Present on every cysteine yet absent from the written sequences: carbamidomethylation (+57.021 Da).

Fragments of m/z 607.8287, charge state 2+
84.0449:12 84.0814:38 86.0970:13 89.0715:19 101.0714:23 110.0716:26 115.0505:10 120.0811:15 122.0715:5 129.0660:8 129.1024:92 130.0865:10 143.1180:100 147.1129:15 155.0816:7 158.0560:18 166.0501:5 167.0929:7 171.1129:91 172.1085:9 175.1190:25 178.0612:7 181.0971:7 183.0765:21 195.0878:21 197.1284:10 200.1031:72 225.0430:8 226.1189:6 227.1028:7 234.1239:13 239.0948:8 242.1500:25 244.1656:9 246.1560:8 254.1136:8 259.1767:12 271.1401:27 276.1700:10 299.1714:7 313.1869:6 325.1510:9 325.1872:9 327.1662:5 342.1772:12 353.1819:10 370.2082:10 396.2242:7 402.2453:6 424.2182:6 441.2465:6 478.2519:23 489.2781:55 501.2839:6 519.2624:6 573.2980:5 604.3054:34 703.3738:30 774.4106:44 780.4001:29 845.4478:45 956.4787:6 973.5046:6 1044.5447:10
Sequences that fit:
1. AVAQAAVDSGVAR - high, 99%
Modifications: none
Monoisotopic mass: 1213.6415 Da
Mass error: +1.1 ppm
Share of listed intensity explained: 57%
Order taken from the database: A1-V2, G10-V11
Assignments: 84.0449 is Imm-Q-NH3, 101.0714 is Imm-Q, 143.1180 is a2, 171.1129 is b2, 172.1085 is AQ-CO internal, 175.1190 is y1, 200.1031 is AQ internal, 242.1500 is b3, 246.1560 is y2, 271.1401 is AQA internal, 299.1714 is VAQ internal, 342.1772 is AQAA internal, 353.1819 is b4-NH3, 370.2082 is b4, 402.2453 is y4, 424.2182 is b5-NH3, 441.2465 is b5, 478.2519 is y10-H2O^2+, 489.2781 is y5, 604.3054 is y6, 703.3738 is y7, 774.4106 is y8, 845.4478 is y9, 956.4787 is y10-NH3, 973.5046 is y10, 1044.5447 is y11

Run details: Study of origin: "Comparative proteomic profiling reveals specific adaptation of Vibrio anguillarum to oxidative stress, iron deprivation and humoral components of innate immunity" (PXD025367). Species: Vibrio anguillarum. Protein digestion was performed with trypsin. MS2 spectra: HCD, acquired on Q Exactive.